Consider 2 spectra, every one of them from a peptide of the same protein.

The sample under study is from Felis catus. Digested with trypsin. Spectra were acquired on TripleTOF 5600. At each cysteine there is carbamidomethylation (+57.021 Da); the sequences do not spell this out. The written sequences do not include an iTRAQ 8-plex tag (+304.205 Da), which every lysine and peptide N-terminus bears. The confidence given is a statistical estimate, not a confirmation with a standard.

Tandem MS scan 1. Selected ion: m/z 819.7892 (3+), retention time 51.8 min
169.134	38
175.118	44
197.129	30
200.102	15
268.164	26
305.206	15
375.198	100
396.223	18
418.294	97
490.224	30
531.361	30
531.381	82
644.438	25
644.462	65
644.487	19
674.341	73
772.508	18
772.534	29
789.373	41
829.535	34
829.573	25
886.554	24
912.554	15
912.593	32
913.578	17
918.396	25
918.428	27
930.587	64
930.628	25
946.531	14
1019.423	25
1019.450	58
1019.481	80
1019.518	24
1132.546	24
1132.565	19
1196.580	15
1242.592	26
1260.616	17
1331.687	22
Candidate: ILLQGTPVAQLTEDAIDAER
Assignment confidence: 99%
Peak annotations: int(PV-CO) at 169.134, y1+ at 175.118, int(PV) at 197.129, int(AQ) at 200.102, int(PVA) at 268.164, y3+ at 375.198, int(PVAQ) at 396.223, b1+ at 418.294, y4+ at 490.224, b2+ at 531.381, b3+ at 644.462, y6+ at 674.341, b4+ at 772.534, y7+ at 789.373, b5+ at 829.535, b6-H2O+ at 912.593, b6-NH3+ at 913.578, y8+ at 918.428, b6+ at 930.587, y9+ at 1019.450, y10+ at 1132.546, y11-H2O+ at 1242.592, y11+ at 1260.616

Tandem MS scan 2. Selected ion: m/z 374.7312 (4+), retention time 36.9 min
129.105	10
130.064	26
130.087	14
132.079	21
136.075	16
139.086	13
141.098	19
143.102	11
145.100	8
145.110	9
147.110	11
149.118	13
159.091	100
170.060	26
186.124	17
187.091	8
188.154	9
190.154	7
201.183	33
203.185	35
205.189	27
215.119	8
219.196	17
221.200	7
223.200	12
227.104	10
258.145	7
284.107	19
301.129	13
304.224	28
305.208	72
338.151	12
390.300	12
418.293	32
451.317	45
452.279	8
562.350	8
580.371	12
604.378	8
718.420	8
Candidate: IWNVVEK
Assignment confidence: 99%
Peak annotations: immonium W at 159.091, a1+ at 390.300, b1+ at 418.293, y1+ at 451.317, y2-H2O+ at 562.350, y2+ at 580.371, b2+ at 604.378, b3+ at 718.420

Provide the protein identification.
Complement C3 (C3, A0ABI8ASK7).